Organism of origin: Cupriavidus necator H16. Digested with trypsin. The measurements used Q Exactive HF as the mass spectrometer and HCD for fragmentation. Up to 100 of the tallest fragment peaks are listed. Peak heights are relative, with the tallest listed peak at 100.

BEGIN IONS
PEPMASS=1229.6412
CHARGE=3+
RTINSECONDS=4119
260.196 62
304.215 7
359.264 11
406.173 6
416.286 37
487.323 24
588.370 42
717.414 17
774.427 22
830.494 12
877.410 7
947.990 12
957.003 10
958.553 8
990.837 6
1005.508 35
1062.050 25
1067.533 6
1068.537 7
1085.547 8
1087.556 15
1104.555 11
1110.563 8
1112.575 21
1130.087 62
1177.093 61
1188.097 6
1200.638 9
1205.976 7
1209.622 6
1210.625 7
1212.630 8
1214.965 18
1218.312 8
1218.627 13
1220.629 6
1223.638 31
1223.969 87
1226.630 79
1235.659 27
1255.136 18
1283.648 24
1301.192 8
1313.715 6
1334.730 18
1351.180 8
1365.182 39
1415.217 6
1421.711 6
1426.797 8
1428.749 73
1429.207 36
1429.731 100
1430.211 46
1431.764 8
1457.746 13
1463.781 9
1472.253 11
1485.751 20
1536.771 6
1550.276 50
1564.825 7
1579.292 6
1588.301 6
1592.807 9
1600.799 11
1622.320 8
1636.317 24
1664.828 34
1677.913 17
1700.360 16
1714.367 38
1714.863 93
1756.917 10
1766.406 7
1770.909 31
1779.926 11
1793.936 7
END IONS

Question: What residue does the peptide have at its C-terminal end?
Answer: That is lysine (K).

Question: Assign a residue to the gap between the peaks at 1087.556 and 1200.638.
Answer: The observed gap, 113.082, agrees with the residue mass of leucine or isoleucine (L/I), 113.084.

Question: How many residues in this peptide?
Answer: 32 residues long.

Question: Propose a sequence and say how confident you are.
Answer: RYQVVQPSEILDFYRDLTEVGGYQLETAGVLK 99%

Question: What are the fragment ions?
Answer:
260.196,y2
359.264,y3
416.286,y4
487.323,y5
588.370,y6
717.414,y7
830.494,y8
958.553,y9
1235.659,y12
1334.730,y13
1463.781,y14
1564.825,y15
1677.913,y16
1130.087,y20++
774.427,b6
1087.556,b9
1200.638,b10
1313.715,b11
1428.749,b12
947.990,b15++
1005.508,b16++
1062.050,b17++
1112.575,b18++
1177.093,b19++
1226.630,b20++
1255.136,b21++
1283.648,b22++
1365.182,b23++
1429.207,b24++
1485.751,b25++
1550.276,b26++
1600.799,b27++
1636.317,b28++
1664.828,b29++
1714.367,b30++
1770.909,b31++
1218.627,y12-NH3
1756.917,y31-H2O++
1223.638,precursor-H2O+++
1223.969,precursor-NH3+++
406.173,int(GGYQ)
1714.863,b30++ M+1

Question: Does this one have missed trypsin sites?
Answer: Yes, 2; the enzyme did not cut after R1 and R15.